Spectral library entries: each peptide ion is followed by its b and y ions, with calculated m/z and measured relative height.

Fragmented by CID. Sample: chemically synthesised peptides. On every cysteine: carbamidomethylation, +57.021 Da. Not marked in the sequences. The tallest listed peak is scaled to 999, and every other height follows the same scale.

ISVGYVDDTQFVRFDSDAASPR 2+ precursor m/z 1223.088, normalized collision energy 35
357.2133	1	b_4
359.2037	6	y_3
430.2408	11	y_4
501.2780	603	y_5
520.2766	3	b_5
610.8046	6	y_11^2+
616.3049	19	y_6
619.3450	5	b_6
684.3387	14	y_12^2+
703.3369	443	y_7
734.3719	8	b_7
748.3680	18	y_13^2+
798.8919	999	y_14^2+
814.4094	7	b_14^2+
818.3639	55	y_8
849.3989	26	b_8
856.4053	714	y_15^2+
913.9188	18	y_16^2+
915.4388	3	b_16^2+
950.4465	4	b_9
963.4531	18	y_17^2+
965.4323	88	y_9
1008.4709	3	b_18^2+
1044.9847	15	y_18^2+
1073.4955	46	y_19^2+
1078.5051	18	b_10
1087.5055	12	b_20^2+
1121.5334	10	y_10
1123.0297	25	y_20^2+
1136.0319	3	b_21^2+
1166.5457	21	y_21^2+
1225.5735	1	b_11
1324.6420	2	b_12
1367.6703	9	y_12
1480.7430	31	b_13
1495.7288	4	y_13
1596.7765	47	y_14
1627.8115	16	b_14
1711.8035	8	y_15
1742.8384	338	b_15
1826.8303	2	y_16
1829.8705	8	b_16
1944.8973	316	b_17

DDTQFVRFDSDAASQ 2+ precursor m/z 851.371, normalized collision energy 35
305.1456	102	y_3
332.1089	34	b_3
376.1827	79	y_4
460.1674	43	b_4
491.2096	66	y_5
498.7227	2	y_9^2+
505.2405	10	b_8^2+
548.2569	38	y_10^2+
562.7540	6	b_9^2+
578.2416	106	y_6
606.2700	26	b_10^2+
607.2358	115	b_5
663.7835	38	b_11^2+
693.2686	76	y_7
699.3021	173	b_12^2+
706.3043	201	b_6
734.8206	618	b_13^2+
736.3442	134	y_13^2+
778.3366	990	b_14^2+
793.8577	40	y_14^2+
840.3370	128	y_8
862.4053	221	b_7
996.4381	483	y_9
1009.4738	164	b_8
1095.5065	115	y_10
1124.5007	321	b_9
1211.5327	148	b_10
1242.5750	102	y_11
1326.5597	312	b_11
1370.6335	17	y_12
1397.5968	437	b_12
1468.6339	999	b_13
1471.6812	14	y_13
1555.6659	299	b_14

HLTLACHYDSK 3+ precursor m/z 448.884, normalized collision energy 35
147.1128	9	y_1
175.0895	3	y_3^2+
234.1448	269	y_2
251.1503	88	b_2
268.6632	6	b_5^2+
325.1506	12	y_5^2+
348.6785	2	b_6^2+
349.1718	47	y_3
352.1979	10	b_3
405.1660	13	y_6^2+
417.2080	42	b_7^2+
440.6845	39	y_7^2+
465.2820	13	b_4
497.2266	10	y_8^2+
498.7396	18	b_8^2+
512.2351	33	y_4
536.3191	25	b_5
547.7504	159	y_9^2+
556.2531	999	b_9^2+
599.7691	37	b_10^2+
604.2924	55	y_10^2+
649.2940	24	y_5
696.3497	26	b_6
809.3246	7	y_6
833.4087	3	b_7
880.3618	11	y_7
993.4459	1	y_8
996.4720	1	b_8

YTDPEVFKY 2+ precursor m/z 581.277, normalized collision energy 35
182.0812	65	y_1
265.1183	237	b_2
310.1761	185	y_2
343.1814	1	y_5^2+
380.1452	233	b_3
391.7078	20	y_6^2+
449.2213	68	y_7^2+
457.2445	268	y_3
477.1980	5	b_4
490.7398	29	b_8^2+
499.7451	11	y_8^2+
556.3130	74	y_4
606.2406	42	b_5
685.3555	23	y_5
705.3090	267	b_6
782.4083	839	y_6
852.3774	411	b_7
897.4352	999	y_7
980.4724	204	b_8
998.4829	115	y_8

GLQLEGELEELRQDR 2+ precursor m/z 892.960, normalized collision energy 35
290.1459	23	y_2
299.1714	81	b_3
412.2554	24	b_4
418.2045	106	y_3
473.2411	9	y_7^2+
529.7831	214	y_8^2+
541.2980	68	b_5
574.3056	19	y_4
594.3044	46	y_9^2+
598.3195	21	b_6
622.8151	999	y_10^2+
684.3619	36	b_12^2+
687.3364	210	y_11^2+
687.3896	210	y_5
727.3621	92	b_7
743.8784	160	y_12^2+
748.3912	31	b_13^2+
807.9077	67	y_13^2+
816.4323	137	y_6
840.4462	130	b_8
864.4498	805	y_14^2+
945.4749	20	y_7
969.4888	51	b_9
1058.5588	115	y_8
1098.5314	88	b_10
1187.6014	10	y_9
1211.6154	40	b_11
1244.6229	61	y_10
1367.7166	129	b_12
1373.6655	31	y_11
1486.7496	13	y_12
1495.7751	32	b_13
1610.8020	945	b_14

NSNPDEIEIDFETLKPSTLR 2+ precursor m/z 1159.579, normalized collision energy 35
389.2507	12	y_3
413.1779	5	b_4
476.2827	19	y_4
528.2049	11	b_5
573.3355	999	y_5
596.3402	17	y_10^2+
653.8537	16	y_11^2+
657.2474	56	b_6
701.4304	417	y_6
710.3958	21	y_12^2+
770.3315	94	b_7
774.9171	26	y_13^2+
814.5145	129	y_7
831.4590	69	y_14^2+
873.4150	10	b_15^2+
895.9803	283	y_15^2+
899.3741	77	b_8
915.5622	351	y_8
953.4938	16	y_16^2+
965.4575	9	b_17^2+
1002.0202	879	y_17^2+
1012.4582	78	b_9
1044.6047	188	y_9
1072.5233	15	b_19^2+
1127.4851	208	b_10
1191.6732	709	y_10
1274.5536	37	b_11
1306.7002	533	y_11
1403.5962	60	b_12
1419.7842	302	y_12
1504.6438	75	b_13
1548.8268	411	y_13
1617.7279	89	b_14
1661.9109	164	y_14
1745.8229	39	b_15
1790.9535	61	y_15
1842.8756	6	b_16
1905.9803	20	y_16
1929.9076	1	b_17

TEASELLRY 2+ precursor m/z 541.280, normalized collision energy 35
182.0812	103	y_1
231.0975	342	b_2
302.1347	109	b_3
338.1823	264	y_2
347.2001	3	y_5^2+
389.1667	33	b_4
390.7162	9	y_6^2+
426.2347	23	y_7^2+
450.7429	999	b_8^2+
451.2664	999	y_3
518.2093	87	b_5
564.3504	188	y_4
631.2933	68	b_6
693.3930	117	y_5
744.3774	85	b_7
780.4250	237	y_6
851.4622	703	y_7
900.4785	267	b_8
980.5048	5	y_8

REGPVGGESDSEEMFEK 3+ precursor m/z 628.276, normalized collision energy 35
212.1155	54	y_3^2+
220.6162	16	b_4^2+
270.1505	46	b_5^2+
276.1554	284	y_2
277.6358	63	y_4^2+
286.1510	41	b_2
327.1719	46	b_7^2+
342.1571	42	y_5^2+
343.1725	83	b_3
391.6932	233	b_8^2+
406.6784	48	y_6^2+
423.2238	357	y_3
435.2092	233	b_9^2+
440.2252	82	b_4
450.1944	406	y_7^2+
492.7227	378	b_10^2+
507.7079	84	y_8^2+
536.2387	211	b_11^2+
539.2936	473	b_5
551.2239	272	y_9^2+
554.2643	304	y_4
596.3151	406	b_6
600.7600	657	b_12^2+
644.2559	35	y_11^2+
653.3365	135	b_7
665.2813	352	b_13^2+
672.7667	219	y_12^2+
683.3069	377	y_5
722.3008	477	y_13^2+
730.8016	489	b_14^2+
770.8272	55	y_14^2+
782.3792	412	b_8
799.3380	999	y_15^2+
804.3358	607	b_15^2+
812.3495	313	y_6
863.8593	27	y_16^2+
868.8571	340	b_16^2+
869.4112	532	b_9
899.3815	364	y_7
984.4381	86	b_10
1014.4084	196	y_8
1071.4701	29	b_11
1101.4404	166	y_9
1200.5127	1	b_12
1230.4830	12	y_10
1329.5553	1	b_13
1344.5260	9	y_12
1443.5944	5	y_13
1460.5958	6	b_14